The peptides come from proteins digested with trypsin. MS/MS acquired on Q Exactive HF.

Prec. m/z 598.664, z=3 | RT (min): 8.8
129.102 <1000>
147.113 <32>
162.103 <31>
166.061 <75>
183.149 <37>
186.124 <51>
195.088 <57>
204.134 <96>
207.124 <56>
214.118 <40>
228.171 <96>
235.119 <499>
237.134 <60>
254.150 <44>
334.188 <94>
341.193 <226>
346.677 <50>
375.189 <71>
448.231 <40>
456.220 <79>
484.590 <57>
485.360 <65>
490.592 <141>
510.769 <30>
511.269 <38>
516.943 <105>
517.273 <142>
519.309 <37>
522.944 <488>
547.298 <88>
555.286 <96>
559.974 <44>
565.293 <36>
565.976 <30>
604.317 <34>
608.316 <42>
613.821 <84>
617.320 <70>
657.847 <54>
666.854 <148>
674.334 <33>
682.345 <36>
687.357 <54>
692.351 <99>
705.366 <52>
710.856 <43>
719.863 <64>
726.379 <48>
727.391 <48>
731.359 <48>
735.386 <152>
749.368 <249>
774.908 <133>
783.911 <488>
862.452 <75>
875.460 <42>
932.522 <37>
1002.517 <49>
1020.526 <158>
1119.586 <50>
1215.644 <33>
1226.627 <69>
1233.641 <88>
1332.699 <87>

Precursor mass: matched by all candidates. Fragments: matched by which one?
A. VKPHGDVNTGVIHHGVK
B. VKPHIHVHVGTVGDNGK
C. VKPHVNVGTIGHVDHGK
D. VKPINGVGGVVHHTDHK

Option C: VKPHVNVGTIGHVDHGK. The matched b and y ions number 8 for A, 7 for B, 22 for C and 4 for D.

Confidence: 99%
Labelled peaks:
mz,ion
129.10,y1-H2O
235.12,int. PH
522.94,y15+++
783.91,y15++
749.37,y7
341.19,y3
1020.53,y10
735.39,y14++
666.85,y13++
490.59,y14+++
774.91,y15-H2O++
692.35,y6
204.13,y2
228.17,b2
555.29,y5
334.19,int. PHV
1233.64,y12
547.30,int. PHVNV
1332.70,y13
456.22,y4
862.45,y8
375.19,y7++
617.32,y12++
237.13,int. HV
195.09,int. GH
207.12,int. PH-CO
657.85,y13-H2O++
186.12,y2-H2O
346.68,y6++
1119.59,y11
1002.52,y10-H2O
727.39,b14++
731.36,y7-H2O
726.38,y14-H2O++
608.32,y12-H2O++
448.23,int. PHVN
214.12,int. VN
511.27,y10++ isotope
932.52,b9
604.32,int. PHVNVG
674.33,y6-H2O
147.11,y1
510.77,y10++